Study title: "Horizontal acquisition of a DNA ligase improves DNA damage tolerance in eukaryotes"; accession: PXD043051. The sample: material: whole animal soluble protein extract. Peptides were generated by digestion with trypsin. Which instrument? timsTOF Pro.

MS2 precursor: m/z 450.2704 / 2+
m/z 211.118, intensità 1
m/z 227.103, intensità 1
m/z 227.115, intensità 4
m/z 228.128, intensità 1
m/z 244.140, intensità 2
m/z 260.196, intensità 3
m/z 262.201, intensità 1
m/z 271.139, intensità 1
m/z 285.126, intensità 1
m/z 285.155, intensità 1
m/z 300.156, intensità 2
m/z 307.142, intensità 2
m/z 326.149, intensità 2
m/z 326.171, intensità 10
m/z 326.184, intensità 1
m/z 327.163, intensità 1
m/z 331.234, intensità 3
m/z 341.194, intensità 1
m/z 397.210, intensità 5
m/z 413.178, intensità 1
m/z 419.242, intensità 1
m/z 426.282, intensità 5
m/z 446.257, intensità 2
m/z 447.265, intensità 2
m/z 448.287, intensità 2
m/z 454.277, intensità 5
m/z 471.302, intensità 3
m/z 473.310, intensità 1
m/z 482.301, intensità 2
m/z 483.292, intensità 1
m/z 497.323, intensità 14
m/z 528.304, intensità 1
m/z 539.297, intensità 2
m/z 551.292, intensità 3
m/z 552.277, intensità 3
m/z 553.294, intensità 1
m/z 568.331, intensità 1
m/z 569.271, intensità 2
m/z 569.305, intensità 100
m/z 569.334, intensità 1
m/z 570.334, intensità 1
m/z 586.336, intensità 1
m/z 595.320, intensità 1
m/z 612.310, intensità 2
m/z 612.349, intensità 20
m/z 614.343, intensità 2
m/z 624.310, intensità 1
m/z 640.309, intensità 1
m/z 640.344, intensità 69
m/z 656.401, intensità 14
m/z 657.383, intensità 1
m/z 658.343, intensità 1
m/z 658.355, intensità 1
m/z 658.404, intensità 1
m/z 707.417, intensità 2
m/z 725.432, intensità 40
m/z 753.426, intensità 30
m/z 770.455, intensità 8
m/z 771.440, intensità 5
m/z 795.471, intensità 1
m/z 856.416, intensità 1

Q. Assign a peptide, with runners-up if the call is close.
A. SRPIDALK
How sure: 0.99

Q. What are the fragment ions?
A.
ion	m/z
b5	569.305
b6	640.344
a7	725.432
b7	753.426
a6	612.349
y6	656.401
int(PID)	326.171
int(PIDA)	397.210
b4	454.277
a4	426.282
b2-NH3	227.115
b5-H2O	551.292
y3	331.234
b5-NH3	552.277
y2	260.196
b2	244.140
int(IDA)	300.156
y4	446.257
b5 2+	285.155
b3	341.194
y7-NH3	795.471

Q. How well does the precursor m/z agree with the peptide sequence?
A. Error in ppm: +2.9 (calculated m/z 450.2691).

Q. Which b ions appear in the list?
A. b2, b3, b4, b5, b6 and b7.